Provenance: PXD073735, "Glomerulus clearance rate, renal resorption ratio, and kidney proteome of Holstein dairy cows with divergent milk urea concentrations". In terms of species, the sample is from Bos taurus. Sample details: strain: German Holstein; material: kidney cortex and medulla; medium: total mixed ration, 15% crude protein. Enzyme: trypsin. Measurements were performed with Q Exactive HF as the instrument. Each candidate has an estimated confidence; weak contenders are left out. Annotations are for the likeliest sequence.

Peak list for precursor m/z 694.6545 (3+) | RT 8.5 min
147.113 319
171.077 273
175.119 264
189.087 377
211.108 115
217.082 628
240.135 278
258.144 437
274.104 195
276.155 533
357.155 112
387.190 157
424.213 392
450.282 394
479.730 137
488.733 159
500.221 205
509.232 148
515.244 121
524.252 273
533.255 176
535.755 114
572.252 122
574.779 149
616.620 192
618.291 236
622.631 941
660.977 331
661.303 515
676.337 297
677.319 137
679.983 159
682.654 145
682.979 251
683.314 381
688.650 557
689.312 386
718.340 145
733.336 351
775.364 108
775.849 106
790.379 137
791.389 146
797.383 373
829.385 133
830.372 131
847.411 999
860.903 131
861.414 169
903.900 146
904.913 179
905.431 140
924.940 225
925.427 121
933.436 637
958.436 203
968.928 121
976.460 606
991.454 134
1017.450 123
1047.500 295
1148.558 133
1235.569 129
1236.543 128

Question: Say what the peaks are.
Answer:
ion	m/z
y1 +K	147.113
y2 +E	276.155
y4 +QE	533.255
y6 +KE	790.379
y7 +G	847.411
y7^2	424.213
y8 +E	976.460
y8^2	488.733
y9 +A	1047.500
y9^2	524.252
y10 +T	1148.558
y10^2	574.779
y11 +S	1235.569
y11^2	618.291
y13^2 +TE	733.336
y14^2 +K	797.383
y15^2 +Q	861.414
y16^2 +S	904.913
y17^2 +G	933.436
y17^3	622.631
b2 +TD	217.082
b3 +G	274.104
b7	718.340
b15^2	775.364
b17^2 +QE	903.900
y2-H2O	258.144
y3-H2O	387.190
y4-H2O	515.244
y8-H2O	958.436
y8-H2O^2	479.730
y17-NH3^2	924.940
b10-H2O	1017.450
b10-H2O^2	509.232
b16-H2O^2	830.372
a2	189.087
parent-H2O^3	688.650

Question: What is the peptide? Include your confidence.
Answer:
  TDGSQKTESTAEGKEQEEK	99%